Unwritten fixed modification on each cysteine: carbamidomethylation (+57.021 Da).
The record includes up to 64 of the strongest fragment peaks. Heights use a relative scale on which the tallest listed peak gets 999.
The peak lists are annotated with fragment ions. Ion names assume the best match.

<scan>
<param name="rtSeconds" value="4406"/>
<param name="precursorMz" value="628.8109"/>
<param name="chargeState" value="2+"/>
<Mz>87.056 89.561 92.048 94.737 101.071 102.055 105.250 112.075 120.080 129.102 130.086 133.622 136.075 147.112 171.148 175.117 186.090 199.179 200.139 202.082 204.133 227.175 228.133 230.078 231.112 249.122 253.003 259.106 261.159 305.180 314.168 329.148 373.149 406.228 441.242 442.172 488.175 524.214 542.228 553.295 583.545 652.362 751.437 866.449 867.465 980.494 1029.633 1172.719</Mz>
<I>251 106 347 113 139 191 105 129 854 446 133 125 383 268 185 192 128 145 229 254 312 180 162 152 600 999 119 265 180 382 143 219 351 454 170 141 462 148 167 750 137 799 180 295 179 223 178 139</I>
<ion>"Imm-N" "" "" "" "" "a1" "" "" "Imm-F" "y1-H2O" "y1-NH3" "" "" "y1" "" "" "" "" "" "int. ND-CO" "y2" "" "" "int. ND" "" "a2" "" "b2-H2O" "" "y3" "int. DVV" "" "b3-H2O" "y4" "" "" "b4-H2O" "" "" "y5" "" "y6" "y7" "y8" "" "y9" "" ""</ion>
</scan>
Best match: EFNDVVFTTGK
Reliability: confident
Lower-ranked matches: none
Modified residues: none | Elemental formula: C57H85N13O19 | Precursor mass error: -1.0 ppm | Share of listed intensity explained: 62% | Bond coverage: 9 of 10 | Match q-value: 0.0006 | Order not shown by the fragments: E1-F2

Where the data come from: Conditions of this sample: organism: bacterioplankton community (unclassified bacteria); material: seawater, 0.2-3 µm filter fraction (free-living bacteria); setting: coastal North Sea, 1 m depth, spring phytoplankton bloom; time: sampling day 7; time of day: 9 pm (late); fraction: gel slice 20. Proteins were digested with trypsin. Fragmentation: HCD; instrument: Q Exactive.